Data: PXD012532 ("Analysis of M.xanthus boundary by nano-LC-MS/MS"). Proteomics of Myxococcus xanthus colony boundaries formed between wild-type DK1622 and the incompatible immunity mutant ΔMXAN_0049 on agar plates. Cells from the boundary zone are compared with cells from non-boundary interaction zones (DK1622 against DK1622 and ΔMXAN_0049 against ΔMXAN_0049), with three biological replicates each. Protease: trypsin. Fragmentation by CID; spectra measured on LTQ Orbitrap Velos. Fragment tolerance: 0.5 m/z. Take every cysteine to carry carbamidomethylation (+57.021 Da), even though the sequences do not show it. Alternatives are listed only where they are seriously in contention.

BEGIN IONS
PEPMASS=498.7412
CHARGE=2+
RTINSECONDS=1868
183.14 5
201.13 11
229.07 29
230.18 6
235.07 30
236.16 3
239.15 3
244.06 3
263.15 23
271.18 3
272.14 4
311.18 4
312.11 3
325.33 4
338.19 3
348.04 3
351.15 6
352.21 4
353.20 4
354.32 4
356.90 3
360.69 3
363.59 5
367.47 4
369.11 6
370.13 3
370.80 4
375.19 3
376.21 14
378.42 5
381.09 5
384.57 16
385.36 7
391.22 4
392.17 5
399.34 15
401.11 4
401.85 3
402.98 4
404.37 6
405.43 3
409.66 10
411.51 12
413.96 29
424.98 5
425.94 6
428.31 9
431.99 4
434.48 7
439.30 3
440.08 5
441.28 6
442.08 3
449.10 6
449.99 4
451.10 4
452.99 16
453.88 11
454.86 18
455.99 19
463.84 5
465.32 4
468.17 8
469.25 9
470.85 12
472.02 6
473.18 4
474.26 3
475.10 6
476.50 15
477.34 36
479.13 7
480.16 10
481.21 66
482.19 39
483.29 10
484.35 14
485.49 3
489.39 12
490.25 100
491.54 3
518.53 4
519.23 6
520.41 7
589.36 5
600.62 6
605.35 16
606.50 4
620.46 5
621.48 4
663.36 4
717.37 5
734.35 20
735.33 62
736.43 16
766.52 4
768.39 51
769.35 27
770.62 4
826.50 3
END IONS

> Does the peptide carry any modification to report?
The answer is no.

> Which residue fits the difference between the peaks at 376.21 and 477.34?
gap=101.13; residue=threonine (T); residue mass=101.05

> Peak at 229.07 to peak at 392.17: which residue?
The difference is 163.10, which corresponds to tyrosine (Y), residue mass 163.06.

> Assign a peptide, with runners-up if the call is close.
VEYQTSNR (fairly high, 95%)

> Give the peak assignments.
- 768.39: y6
- 477.34: y4
- 229.07: b2
- 769.35: y6 13C
- 605.35: y5
- 376.21: y3
- 201.13: a2
- 392.17: b3
- 606.50: y5 13C
- 272.14: y2-NH3
- 271.18: y2-H2O

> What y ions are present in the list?
y3, y4, y5 and y6.